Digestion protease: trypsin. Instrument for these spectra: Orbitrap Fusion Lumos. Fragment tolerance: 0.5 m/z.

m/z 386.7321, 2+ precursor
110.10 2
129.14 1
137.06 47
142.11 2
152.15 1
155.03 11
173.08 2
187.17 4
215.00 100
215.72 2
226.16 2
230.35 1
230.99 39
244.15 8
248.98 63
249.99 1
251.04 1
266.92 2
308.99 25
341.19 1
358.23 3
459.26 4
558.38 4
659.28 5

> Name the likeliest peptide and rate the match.
VDVKSPK, 0.90

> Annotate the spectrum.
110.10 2 unknown
129.14 1 unknown
137.06 47 unknown
142.11 2 unknown
152.15 1 unknown
155.03 11 unknown
173.08 2 unknown
187.17 4 a2
215.00 100 b2
215.72 2 unknown
226.16 2 unknown
230.35 1 unknown
230.99 39 unknown
244.15 8 y2
248.98 63 unknown
249.99 1 unknown
251.04 1 unknown
266.92 2 unknown
308.99 25 unknown
341.19 1 unknown
358.23 3 unknown
459.26 4 y4
558.38 4 y5
659.28 5 unknown

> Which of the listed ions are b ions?
b2.